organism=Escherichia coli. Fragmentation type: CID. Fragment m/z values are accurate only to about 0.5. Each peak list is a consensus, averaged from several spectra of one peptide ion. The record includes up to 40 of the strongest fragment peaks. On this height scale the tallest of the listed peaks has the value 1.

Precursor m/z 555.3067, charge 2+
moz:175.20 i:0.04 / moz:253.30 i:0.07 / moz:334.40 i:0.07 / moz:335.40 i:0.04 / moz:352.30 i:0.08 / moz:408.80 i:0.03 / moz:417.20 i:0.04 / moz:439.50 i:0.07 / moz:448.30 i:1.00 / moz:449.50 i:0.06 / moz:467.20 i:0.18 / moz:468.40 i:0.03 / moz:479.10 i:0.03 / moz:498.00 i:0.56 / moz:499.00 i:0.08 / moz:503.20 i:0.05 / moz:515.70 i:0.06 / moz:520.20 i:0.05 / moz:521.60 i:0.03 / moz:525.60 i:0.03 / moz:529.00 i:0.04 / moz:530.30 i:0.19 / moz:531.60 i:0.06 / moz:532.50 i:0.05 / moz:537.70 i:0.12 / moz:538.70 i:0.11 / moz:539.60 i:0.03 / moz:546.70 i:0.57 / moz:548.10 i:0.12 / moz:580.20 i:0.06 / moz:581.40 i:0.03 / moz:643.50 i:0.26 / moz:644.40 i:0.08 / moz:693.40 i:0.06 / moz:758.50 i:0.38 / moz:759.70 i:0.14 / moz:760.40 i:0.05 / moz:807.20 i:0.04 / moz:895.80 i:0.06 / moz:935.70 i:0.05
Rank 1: DVHDILNKR
Est. probability: 99%
Not ruled out: none
PTMs: none | Formula: C47H80N16O15 | Intensity explained: 71% | From protein: L-fucose isomerase (fucI, P69922) | Position in protein: 486-494 | Protein's organism: Escherichia coli | Residues the ladder does not order: N7-K8
Ions assigned: 175.20 (y1); 352.30 (b3); 417.20 (y3); 448.30 (y7++); 467.20 (b4); 468.40 (b4 iso1); 498.00 (y8++); 530.30 (y4); 546.70 (precursor-H2O++); 580.20 (b5); 643.50 (y5); 644.40 (y5 iso1); 693.40 (b6); 758.50 (y6); 935.70 (b8)